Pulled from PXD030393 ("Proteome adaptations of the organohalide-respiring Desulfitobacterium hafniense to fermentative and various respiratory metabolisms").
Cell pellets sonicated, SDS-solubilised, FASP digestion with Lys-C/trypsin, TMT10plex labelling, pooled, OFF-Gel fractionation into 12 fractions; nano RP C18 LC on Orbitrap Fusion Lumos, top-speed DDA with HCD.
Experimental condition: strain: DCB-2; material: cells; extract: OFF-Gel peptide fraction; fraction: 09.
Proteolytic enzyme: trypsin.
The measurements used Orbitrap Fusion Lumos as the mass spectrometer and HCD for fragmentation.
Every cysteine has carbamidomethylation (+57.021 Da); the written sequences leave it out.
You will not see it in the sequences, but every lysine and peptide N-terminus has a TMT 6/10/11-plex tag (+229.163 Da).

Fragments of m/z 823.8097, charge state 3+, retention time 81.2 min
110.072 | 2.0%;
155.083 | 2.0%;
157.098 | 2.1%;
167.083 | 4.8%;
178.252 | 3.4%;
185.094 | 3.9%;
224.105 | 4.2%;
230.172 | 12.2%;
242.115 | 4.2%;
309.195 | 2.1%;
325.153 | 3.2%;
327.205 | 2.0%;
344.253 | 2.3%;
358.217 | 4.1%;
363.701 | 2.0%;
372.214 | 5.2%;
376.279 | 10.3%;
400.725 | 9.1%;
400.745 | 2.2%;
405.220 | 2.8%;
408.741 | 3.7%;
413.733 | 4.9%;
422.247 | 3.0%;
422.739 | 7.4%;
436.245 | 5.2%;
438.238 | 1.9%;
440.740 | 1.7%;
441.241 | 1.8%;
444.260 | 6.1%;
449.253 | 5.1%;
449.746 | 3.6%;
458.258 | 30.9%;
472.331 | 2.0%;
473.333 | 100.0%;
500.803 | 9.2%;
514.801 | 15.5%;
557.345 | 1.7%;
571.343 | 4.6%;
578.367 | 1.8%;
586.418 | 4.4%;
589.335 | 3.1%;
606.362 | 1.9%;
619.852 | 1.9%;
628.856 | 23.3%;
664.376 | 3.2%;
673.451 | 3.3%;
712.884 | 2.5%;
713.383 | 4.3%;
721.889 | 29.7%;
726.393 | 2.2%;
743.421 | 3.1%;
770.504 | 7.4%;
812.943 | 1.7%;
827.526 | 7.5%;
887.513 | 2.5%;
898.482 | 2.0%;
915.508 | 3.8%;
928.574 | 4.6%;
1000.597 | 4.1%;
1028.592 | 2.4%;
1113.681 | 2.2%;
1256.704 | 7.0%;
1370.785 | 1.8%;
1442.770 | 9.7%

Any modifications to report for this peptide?
No, none.

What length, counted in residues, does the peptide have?
19 residues long.

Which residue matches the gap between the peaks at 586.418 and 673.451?
The separation is 87.033, consistent with serine (S) at residue mass 87.032.

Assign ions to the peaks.
- y1, 376.279
- y2, 473.333
- y3, 586.418
- y4, 673.451
- y5, 770.504
- y6, 827.526
- y7, 928.574
- b3, 606.362
- b4, 743.421
- b4++, 372.214
- b5++, 422.739
- b6, 915.508
- b6++, 458.258
- b7, 1028.592
- b7++, 514.801
- b8++, 571.343
- b9, 1256.704
- b9++, 628.856
- b10++, 664.376
- b11, 1442.770
- b11++, 721.889
- b3-NH3, 589.335
- b4-NH3, 726.393
- b4-NH3++, 363.701
- b5-H2O++, 413.733
- b6-NH3, 898.482
- b6-H2O++, 449.253
- b6-NH3++, 449.746
- b9-H2O++, 619.852
- b11-H2O++, 712.884
- b13-H2O++, 812.943
- a3, 578.367
- a6, 887.513
- a7, 1000.597
- int GP, 155.083
- int PS-CO, 157.098
- int PS-H2O, 167.083
- int PS, 185.094
- int GPS-H2O, 224.105
- int GPS, 242.115
- imm. H, 110.072
- whole tag, 230.172
- b11-H2O++ M+1, 713.383

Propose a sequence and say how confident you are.
#1 RGYHTAILDADVTGPSIPK [near certain]

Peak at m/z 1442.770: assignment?
m/z: 1442.770 | Ion: b11 | Description: the first 11 residues (RGYHTAILDAD), charge 1+

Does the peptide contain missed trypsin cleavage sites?
The sequence shows 1: after R1.

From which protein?
Iron-sulfur cluster carrier protein (Dhaf_1985, B8FRB0), residues 65 to 83.